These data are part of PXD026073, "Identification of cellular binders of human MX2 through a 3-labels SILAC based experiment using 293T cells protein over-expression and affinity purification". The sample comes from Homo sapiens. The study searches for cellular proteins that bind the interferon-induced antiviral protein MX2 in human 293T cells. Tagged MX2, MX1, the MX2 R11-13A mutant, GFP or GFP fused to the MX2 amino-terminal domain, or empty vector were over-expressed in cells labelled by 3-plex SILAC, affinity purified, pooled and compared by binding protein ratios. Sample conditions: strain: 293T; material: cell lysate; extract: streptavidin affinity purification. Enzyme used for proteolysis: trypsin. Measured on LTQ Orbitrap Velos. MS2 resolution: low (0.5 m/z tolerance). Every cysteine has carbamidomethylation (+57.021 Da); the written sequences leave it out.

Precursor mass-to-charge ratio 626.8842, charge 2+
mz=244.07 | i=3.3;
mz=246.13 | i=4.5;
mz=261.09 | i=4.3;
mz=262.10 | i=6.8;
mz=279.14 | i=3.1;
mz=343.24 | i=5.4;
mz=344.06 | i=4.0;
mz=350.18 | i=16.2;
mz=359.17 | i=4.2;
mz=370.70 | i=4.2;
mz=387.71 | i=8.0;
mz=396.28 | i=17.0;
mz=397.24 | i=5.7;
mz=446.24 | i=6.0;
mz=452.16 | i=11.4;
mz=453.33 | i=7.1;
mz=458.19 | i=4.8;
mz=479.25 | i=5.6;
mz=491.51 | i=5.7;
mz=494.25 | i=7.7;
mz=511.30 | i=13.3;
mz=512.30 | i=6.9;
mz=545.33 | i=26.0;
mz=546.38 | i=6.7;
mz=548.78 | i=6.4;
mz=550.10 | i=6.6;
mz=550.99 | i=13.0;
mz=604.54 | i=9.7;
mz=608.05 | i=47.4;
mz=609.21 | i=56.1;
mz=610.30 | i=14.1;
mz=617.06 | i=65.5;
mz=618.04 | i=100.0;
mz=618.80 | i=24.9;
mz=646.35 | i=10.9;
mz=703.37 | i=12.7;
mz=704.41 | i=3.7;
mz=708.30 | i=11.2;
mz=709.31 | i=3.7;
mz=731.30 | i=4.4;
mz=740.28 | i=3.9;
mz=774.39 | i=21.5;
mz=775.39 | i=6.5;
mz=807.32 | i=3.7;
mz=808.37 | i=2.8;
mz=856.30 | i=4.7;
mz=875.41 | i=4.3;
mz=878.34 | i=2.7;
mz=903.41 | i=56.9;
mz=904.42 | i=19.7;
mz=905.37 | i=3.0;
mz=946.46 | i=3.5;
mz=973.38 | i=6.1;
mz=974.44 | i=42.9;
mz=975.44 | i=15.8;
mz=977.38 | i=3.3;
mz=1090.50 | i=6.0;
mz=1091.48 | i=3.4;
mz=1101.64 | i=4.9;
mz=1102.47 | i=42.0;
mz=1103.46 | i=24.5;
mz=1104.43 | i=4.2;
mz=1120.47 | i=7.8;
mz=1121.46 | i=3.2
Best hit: R[Label:13C(6)]IVAVTGAEAQK[Label:2H(4)] (confident, 99%)
Chemical formula: C47[13C]6H91[2H]4N17O17
Mass error: -0.5 ppm
Share of listed intensity explained: 56%
Backbone bonds with an ion: 11 of 11
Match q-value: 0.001
Source protein: Alanine--tRNA ligase, cytoplasmic (AARS1, P49588)
Order taken from the database: none
Matched peaks: {"279.14": "y2", "350.18": "y3", "479.25": "y4", "550.10": "y5", "708.30": "y7", "807.32": "y8", "878.34": "y9", "977.38": "y10", "1090.50": "y11", "446.24": "b4", "545.33": "b5", "646.35": "b6", "703.37": "b7", "774.39": "b8", "903.41": "b9", "452.16": "b9 2+", "974.44": "b10", "1102.47": "b11", "261.09": "y2-H2O", "262.10": "y2-NH3", "875.41": "a9", "946.46": "a10", "618.04": "prec-H2O 2+", "546.38": "b5 13C", "704.41": "b7 13C", "709.31": "y7 13C", "775.39": "b8 13C", "904.42": "b9 13C", "975.44": "b10 13C", "1091.48": "y11 13C", "1103.46": "b11 13C"}